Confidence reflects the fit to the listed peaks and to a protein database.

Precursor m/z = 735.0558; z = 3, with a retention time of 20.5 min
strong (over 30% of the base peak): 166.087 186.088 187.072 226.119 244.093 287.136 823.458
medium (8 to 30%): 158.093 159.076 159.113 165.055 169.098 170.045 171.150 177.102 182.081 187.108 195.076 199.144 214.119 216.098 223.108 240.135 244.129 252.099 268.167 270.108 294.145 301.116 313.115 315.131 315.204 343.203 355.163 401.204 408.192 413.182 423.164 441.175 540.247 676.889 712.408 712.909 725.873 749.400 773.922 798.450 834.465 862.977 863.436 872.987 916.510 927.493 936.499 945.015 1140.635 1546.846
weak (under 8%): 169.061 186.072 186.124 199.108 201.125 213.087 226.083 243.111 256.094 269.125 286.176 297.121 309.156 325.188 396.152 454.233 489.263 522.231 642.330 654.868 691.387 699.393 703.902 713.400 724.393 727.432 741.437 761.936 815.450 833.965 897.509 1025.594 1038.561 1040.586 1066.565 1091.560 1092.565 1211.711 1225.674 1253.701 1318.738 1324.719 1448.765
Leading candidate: AGGEGSVVVEKVRADKNVNAGF
Confidence in the match: very strong
Calculated monoisotopic mass: 2202.1393 Da
Precursor mass error: +2.8 ppm
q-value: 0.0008
Source protein: Chaperonin GroEL (groEL, A0A0K2G9S5)
Residues: 456-477
Peak identities: 158.093 is a3+ | 166.087 is y1+ | 186.088 is b3+ | 223.108 is y2+ | 226.083 is GGE-H2O internal | 226.119 is GSV-H2O internal | 243.111 is NAG internal | 244.093 is GGE internal | 244.129 is GSV internal | 268.167 is SVV-H2O internal | 286.176 is SVV internal | 287.136 is a4+ | 294.145 is y3+ | 297.121 is b4-H2O+ | 301.116 is GGEG internal | 315.131 is b4+ | 408.192 is y4+ | 441.175 is b6-H2O+ | 540.247 is b7-H2O+ | 724.393 is y13++ | 749.400 is y7+ | 773.922 is y14++ | 823.458 is y15++ | 872.987 is y16++ | 916.510 is y17++ | 936.499 is y18-NH3++ | 945.015 is y18++ | 1066.565 is y21++ | 1091.560 is y10+ | 1092.565 is y10+ 13C | 1318.738 is y12+ | 1546.846 is y14+

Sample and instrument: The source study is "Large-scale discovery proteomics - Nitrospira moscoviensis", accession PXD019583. In terms of species, the sample is from Nitrospira moscoviensis. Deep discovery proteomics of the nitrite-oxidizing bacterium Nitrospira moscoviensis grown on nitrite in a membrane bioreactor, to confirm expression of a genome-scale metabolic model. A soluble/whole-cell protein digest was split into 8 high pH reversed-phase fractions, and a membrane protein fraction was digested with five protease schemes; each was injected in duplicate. Sample details: strain: M-1; genome: NZ_CP011801.1; material: cells; medium: NOB mineral salts medium with nitrite; setting: membrane bioreactor, steady state; extract: membrane protein fraction (DDM solubilised). The sample was digested using chymotrypsin. The measurements were made on Q Exactive.